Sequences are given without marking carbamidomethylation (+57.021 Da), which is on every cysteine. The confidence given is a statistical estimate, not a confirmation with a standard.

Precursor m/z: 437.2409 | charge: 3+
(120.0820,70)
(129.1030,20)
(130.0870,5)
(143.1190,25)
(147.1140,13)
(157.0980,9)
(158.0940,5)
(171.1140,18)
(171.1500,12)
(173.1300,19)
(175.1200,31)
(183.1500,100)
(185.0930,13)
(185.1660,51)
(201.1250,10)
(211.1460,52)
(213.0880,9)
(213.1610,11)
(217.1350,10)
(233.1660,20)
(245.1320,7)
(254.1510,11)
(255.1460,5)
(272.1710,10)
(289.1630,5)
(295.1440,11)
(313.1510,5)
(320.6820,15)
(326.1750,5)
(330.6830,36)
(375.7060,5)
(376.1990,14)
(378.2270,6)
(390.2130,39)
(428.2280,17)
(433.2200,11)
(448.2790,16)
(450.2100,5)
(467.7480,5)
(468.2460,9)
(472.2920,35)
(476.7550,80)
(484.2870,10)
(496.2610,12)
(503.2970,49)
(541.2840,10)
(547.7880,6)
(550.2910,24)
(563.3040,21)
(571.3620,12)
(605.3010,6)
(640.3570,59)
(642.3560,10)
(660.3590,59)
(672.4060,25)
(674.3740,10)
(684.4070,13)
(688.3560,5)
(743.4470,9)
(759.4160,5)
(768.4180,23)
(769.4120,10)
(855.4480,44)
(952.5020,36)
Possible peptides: {"PLFPSQHLTNR": "secure"}
Mass error: +5.3 ppm; Backbone bonds with an ion: 9 of 10; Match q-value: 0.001; Neutral mass: 1308.701 Da; Stretches of unproven order: P1-L2
Annotation:
- 120.08: immonium F
- 157.10: internal-PS-28
- 158.09: y(1)-17
- 175.12: y(1)
- 183.15: a(2)
- 185.09: internal-PS
- 211.15: b(2)
- 217.14: internal-FP-28
- 245.13: internal-FP
- 289.16: y(2)
- 295.14: internal-PSQ-18
- 313.15: internal-PSQ
- 320.68: y(5)^2+
- 375.71: y(6)-18^2+
- 376.20: y(6)-17^2+
- 390.21: y(3)
- 428.23: y(7)^2+
- 450.21: internal-PSQH
- 467.75: y(8)-18^2+
- 468.25: y(8)-17^2+
- 476.76: y(8)^2+
- 503.30: y(4)
- 541.28: y(9)-18^2+
- 550.29: y(9)^2+
- 640.36: y(5)
- 768.42: y(6)
- 855.45: y(7)
- 952.50: y(8)

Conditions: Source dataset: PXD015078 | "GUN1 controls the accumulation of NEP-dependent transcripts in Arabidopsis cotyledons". This sample is of Arabidopsis thaliana origin. Sample details: strain: Col-0; genotype: wild type; material: seedlings (cotyledons); treatment: lincomycin; time: 6 days after sowing; extract: soluble protein fraction. The proteins had been digested by trypsin. The measurements were made on Q Exactive.